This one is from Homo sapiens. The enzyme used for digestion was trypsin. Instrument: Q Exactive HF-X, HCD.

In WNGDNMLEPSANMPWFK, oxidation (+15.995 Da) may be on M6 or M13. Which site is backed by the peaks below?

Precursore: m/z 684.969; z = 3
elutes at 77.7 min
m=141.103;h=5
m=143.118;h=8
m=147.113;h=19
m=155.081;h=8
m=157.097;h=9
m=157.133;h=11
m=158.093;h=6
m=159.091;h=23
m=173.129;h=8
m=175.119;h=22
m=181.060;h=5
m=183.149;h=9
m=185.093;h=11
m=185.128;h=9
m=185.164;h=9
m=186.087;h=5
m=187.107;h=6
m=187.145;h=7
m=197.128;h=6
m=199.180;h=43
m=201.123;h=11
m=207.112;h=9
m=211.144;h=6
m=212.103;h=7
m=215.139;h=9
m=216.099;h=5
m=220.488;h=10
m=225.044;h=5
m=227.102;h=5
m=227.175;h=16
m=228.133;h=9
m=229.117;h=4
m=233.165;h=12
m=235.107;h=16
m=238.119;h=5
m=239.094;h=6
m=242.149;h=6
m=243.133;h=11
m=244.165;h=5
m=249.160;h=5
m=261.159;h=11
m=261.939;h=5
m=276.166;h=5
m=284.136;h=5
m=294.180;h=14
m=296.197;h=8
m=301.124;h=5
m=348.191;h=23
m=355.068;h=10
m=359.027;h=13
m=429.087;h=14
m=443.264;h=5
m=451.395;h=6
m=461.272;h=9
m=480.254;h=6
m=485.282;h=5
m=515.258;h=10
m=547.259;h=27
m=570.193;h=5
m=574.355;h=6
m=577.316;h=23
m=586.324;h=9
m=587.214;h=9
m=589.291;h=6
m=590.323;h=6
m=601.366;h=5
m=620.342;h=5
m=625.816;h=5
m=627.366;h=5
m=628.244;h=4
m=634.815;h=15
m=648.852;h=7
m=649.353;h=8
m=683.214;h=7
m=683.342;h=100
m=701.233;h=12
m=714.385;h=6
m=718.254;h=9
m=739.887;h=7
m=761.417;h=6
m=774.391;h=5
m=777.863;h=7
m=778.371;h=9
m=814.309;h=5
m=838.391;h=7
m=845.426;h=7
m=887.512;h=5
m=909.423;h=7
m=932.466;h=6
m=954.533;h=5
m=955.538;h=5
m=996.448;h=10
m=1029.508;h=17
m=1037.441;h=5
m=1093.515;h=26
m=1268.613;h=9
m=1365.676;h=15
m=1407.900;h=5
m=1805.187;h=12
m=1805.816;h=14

Site: M13. Peptide: WNGDNMLEPSANM[Oxidation]PWFK. With the modification on M13 there is a fit to y9^2 at 547.259, y8 at 996.448 and y9 at 1093.515; with it on M6 there is not.

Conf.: 99%
Annotation: 147.113 (y1), 159.091 (immonium W), 294.180 (y2), 301.124 (b2), 480.254 (y3), 515.258 (y9-CH4SO^2), 547.259 (y9^2), 570.193 (b5-NH3), 577.316 (y4), 587.214 (b5), 701.233 (b6-NH3), 718.254 (b6), 774.391 (y6-CH4SO), 814.309 (b7-NH3), 838.391 (y6), 845.426 (y7-CH4SO), 909.423 (y7), 996.448 (y8), 1029.508 (y9-CH4SO), 1093.515 (y9)